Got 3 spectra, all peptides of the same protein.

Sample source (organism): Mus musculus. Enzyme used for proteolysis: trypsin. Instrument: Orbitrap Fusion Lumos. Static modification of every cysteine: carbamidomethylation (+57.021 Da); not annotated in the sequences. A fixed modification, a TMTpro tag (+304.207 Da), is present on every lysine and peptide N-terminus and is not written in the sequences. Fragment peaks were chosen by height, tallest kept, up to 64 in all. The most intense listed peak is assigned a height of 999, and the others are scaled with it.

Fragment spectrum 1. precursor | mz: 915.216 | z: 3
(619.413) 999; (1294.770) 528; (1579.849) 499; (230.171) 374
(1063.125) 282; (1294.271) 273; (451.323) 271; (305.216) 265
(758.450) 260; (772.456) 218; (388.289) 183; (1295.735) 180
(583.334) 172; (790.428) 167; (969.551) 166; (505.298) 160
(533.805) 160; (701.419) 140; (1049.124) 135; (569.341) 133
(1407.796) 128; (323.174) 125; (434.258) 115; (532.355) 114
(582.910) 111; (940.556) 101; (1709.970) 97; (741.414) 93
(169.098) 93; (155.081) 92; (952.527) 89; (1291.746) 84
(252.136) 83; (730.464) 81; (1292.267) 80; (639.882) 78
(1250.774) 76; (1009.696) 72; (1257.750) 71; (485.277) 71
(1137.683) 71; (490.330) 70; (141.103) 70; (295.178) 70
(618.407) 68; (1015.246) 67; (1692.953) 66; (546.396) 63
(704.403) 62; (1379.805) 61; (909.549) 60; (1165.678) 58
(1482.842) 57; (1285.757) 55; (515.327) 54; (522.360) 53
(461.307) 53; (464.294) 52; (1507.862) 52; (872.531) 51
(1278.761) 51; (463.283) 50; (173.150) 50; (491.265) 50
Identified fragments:
m/z 451.323: y1 +K
m/z 522.360: y2 +A
m/z 619.413: y3 +P
m/z 582.910: y5^2 +LK
m/z 532.355: b2 +AR
m/z 758.450: b4 +PE
m/z 969.551: b6 +PN
m/z 485.277: b6^2
m/z 533.805: b7^2 +P
m/z 1165.678: b8 +V
m/z 583.334: b8^2
m/z 1278.761: b9 +I
m/z 639.882: b9^2
m/z 1407.796: b10 +E
m/z 704.403: b10^2
m/z 1579.849: b12 +GD
m/z 790.428: b12^2
m/z 1063.125: b14^2 +LK
m/z 1049.124: y14-18^2
m/z 515.327: b2-17
m/z 952.527: b6-17
m/z 1137.683: a8
m/z 1379.805: a10
m/z 909.549: precursor-17^3
m/z 141.103: int(PA-28)
m/z 169.098: int(PA)
m/z 546.396: int(LK)
m/z 305.216: intact tag
Call: ARPEPNPVIEGDLKPAK
Probability correct: 99%

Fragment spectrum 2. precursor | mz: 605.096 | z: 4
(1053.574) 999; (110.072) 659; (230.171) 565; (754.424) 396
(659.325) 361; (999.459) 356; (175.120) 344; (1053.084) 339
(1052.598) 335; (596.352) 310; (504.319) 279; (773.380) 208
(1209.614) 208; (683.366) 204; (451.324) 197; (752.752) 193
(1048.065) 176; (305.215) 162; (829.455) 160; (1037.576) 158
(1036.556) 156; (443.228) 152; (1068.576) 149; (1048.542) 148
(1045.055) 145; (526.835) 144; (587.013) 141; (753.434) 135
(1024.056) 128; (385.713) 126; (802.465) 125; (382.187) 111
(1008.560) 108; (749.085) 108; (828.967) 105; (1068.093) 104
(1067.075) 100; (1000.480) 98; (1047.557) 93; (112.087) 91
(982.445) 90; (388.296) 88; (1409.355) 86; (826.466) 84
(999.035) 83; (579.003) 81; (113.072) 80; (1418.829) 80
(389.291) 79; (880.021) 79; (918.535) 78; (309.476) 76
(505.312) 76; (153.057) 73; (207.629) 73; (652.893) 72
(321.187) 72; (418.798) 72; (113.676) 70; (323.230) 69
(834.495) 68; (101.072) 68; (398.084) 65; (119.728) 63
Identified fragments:
m/z 175.120: y1 +R
m/z 659.325: y5
m/z 773.380: y6 +N
m/z 999.459: y8 +PE
m/z 1209.614: y10 +PL
m/z 683.366: y11^2 +R
m/z 418.798: b2^2 +VK
m/z 526.835: b4^2 +TD
m/z 880.021: b10^2
m/z 587.013: b10^3
m/z 382.187: y3-17
m/z 982.445: y8-17
m/z 999.035: y14-17^2
m/z 110.072: immonium H
m/z 112.087: immonium R-17
m/z 305.215: intact tag
Call: VKTDRPLPENPYHSR
Probability correct: 99%

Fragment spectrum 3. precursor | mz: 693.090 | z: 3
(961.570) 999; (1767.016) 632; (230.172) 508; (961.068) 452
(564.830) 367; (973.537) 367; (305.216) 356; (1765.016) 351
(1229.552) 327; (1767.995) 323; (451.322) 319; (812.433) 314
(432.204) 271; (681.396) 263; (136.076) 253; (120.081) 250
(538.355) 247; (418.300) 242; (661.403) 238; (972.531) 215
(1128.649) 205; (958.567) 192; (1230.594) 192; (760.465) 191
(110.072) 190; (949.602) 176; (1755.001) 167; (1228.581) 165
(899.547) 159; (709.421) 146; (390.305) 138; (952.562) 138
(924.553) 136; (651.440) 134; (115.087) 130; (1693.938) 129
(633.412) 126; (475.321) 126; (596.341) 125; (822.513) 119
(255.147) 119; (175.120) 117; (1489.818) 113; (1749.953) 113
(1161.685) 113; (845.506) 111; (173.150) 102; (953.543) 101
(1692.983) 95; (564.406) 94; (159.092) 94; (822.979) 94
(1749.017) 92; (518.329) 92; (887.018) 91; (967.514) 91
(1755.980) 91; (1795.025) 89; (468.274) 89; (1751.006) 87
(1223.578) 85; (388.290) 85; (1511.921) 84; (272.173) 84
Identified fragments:
m/z 451.322: y1 +K
m/z 538.355: y2 +S
m/z 651.440: y3 +L
m/z 949.602: y6 +LGQ
m/z 1161.685: y8 +PD
m/z 418.300: b1 +L
m/z 475.321: b2 +G
m/z 661.403: b3 +W
m/z 760.465: b4 +V
m/z 1128.649: b7 +RPD
m/z 564.830: b7^2
m/z 899.547: b5-17
m/z 390.305: a1
m/z 633.412: a3
m/z 159.092: immonium W
m/z 305.216: intact tag
Call: LGWVRPDLGQLSK
Probability correct: 99%

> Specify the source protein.
NADH dehydrogenase [ubiquinone] 1 alpha subcomplex subunit 8 (Ndufa8, Q9DCJ5).

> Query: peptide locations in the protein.
LGWVRPDLGQLSK (115-127), VKTDRPLPENPYHSR (131-145), ARPEPNPVIEGDLKPAK (146-162).

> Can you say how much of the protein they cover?
Together they cover 45 out of 172 residues (26%).